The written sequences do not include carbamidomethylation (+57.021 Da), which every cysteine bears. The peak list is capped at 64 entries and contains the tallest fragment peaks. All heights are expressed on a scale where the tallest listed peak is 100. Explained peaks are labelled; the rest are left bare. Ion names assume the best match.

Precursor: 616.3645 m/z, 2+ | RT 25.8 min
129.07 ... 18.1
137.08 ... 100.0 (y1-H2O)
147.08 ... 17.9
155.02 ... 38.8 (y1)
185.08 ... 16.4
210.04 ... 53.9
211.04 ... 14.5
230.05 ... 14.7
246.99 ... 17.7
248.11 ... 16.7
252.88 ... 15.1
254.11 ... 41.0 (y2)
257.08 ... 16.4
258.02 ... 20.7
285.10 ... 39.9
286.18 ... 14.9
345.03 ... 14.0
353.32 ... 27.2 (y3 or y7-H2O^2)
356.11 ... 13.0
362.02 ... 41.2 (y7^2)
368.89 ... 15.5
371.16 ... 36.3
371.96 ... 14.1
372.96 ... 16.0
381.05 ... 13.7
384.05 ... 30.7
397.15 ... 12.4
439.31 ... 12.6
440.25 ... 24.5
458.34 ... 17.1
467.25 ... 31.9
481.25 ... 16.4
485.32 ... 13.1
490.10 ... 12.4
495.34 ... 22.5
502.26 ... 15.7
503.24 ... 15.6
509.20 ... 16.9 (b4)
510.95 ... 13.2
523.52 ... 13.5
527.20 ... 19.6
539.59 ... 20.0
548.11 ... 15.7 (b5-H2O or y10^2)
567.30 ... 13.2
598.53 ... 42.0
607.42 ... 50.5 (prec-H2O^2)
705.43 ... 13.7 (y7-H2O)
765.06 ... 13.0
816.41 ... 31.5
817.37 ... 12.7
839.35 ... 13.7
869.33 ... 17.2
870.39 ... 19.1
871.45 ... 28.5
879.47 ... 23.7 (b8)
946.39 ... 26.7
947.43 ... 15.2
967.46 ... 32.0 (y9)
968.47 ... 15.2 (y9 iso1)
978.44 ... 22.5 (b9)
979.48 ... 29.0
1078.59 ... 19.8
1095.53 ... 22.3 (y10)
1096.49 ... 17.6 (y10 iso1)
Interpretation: K[Label:13C(6)15N(2)]QEDGSIIVVK[Label:13C(6)15N(2)]
Match probability: 99%
Modifications: a heavy SILAC label on K1 and a heavy SILAC label on K11
Precursor error: -0.8 ppm
Bonds covered: 6 of 10
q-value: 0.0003
Protein: Protein IMPACT homolog (YIH1, P25637)
Residues: 26-36
Taxon: Saccharomyces cerevisiae
Residues the ladder does not order: E3-D4, G5-I8

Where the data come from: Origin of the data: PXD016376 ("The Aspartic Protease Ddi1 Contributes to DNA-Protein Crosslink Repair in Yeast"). The sample derives from Saccharomyces cerevisiae. Sample conditions: material: chromatin fraction. Cleavage enzyme: trypsin. Acquired on Orbitrap Fusion with HCD. Low-resolution MS/MS; allow 0.5 m/z on fragment masses.